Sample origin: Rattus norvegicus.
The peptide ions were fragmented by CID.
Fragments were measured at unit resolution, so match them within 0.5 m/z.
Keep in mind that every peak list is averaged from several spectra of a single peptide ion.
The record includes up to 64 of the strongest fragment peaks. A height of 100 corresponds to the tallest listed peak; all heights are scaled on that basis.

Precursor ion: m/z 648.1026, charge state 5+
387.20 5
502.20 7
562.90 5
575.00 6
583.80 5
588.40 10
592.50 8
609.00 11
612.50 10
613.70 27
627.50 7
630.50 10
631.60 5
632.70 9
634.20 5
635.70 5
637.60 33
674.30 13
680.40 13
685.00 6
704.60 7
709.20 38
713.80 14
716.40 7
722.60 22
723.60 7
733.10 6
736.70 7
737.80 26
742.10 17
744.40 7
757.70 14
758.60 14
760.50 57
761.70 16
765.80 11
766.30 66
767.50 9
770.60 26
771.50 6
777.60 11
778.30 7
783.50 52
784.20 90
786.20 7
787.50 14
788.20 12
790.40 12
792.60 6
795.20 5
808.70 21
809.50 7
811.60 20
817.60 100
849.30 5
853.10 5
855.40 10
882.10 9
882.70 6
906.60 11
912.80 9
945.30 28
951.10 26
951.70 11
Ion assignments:
- y9++, 592.50
- y14++, 882.10
- y18+++, 760.50
- y19+++, 784.20
- y20+++, 817.60
- y21+++, 855.40
- y24+++, 951.10
- b4, 387.20
- b5, 502.20
- b8, 787.50
- b12++, 609.00
- b14++, 737.80
- b15++, 811.60
Ranking:
- ASDLDGDLTATREEFTAFLHPEEFEHMK (prob. 0.99)
Mods: none
Calculated monoisotopic mass: 3235.4768 Da
Cleavages seen: 10 of 27